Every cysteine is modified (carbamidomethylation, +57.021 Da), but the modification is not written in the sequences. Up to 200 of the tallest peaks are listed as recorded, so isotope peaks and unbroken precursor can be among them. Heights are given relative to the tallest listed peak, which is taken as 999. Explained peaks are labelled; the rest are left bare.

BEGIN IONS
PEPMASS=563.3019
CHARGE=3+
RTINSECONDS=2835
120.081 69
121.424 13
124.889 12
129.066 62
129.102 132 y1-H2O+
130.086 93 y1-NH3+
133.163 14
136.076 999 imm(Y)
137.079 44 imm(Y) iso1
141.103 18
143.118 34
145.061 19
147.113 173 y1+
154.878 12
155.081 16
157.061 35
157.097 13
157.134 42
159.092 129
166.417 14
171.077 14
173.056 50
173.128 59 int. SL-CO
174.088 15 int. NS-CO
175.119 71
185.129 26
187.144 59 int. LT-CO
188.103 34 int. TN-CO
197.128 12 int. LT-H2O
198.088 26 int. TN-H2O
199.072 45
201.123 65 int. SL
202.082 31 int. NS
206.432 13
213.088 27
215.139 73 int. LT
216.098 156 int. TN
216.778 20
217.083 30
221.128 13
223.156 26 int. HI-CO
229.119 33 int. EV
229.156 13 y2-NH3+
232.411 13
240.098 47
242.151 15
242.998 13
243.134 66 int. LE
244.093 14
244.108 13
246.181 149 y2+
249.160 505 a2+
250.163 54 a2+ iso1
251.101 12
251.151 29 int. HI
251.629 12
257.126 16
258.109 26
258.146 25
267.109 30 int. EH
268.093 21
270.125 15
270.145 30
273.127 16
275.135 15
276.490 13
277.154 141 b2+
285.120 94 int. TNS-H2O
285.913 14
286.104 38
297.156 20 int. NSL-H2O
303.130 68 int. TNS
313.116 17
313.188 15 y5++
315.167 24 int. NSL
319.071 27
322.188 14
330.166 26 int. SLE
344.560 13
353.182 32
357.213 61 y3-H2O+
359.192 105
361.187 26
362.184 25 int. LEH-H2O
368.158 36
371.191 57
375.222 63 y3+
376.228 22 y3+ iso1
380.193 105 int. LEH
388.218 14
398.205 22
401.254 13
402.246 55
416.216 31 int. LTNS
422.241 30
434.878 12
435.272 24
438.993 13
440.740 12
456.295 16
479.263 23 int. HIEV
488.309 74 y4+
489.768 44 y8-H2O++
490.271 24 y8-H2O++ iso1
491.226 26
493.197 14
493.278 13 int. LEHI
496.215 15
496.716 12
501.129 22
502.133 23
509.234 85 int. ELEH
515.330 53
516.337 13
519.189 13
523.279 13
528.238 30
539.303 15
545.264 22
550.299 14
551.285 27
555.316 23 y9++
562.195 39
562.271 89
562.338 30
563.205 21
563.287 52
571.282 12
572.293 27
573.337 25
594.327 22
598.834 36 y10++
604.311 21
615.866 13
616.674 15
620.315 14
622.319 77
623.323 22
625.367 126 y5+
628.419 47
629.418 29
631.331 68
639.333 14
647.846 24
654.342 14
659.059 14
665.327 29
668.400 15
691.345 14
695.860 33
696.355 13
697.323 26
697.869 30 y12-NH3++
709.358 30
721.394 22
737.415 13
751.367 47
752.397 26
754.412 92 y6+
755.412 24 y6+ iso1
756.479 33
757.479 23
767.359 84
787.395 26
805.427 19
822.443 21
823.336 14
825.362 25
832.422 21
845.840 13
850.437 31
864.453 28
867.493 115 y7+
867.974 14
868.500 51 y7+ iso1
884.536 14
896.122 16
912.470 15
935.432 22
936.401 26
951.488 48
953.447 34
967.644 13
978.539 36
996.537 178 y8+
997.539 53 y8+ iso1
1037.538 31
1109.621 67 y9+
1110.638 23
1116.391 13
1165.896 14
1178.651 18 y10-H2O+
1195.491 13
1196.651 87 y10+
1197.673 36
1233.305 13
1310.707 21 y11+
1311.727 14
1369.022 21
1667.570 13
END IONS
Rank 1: YLTNSLELEHIEVK (99%)
Formula: C76H122N18O25 | Precursor mass error: +0.6 ppm | Share of listed intensity explained: 56% | Cleavages seen: 12 of 13 | From protein: Leucine--tRNA ligase, cytoplasmic (LARS1, Q9P2J5) | Residues: 1026-1039 | Organism: Homo sapiens | Neutral mass: 1686.884 Da | Residues whose order the peaks leave open: Y1-L2

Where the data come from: Organism of origin: Homo sapiens. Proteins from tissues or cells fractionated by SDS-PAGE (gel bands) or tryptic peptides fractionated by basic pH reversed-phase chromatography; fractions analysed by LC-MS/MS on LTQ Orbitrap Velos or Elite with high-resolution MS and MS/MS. Recorded for this sample: clinical group: histologically normal; time: adult; material: monocytes; extract: basic reversed-phase peptide fractionation; method: basic reversed-phase fractionation, LTQ Orbitrap Elite; fraction: 12. Acquired with HCD fragmentation.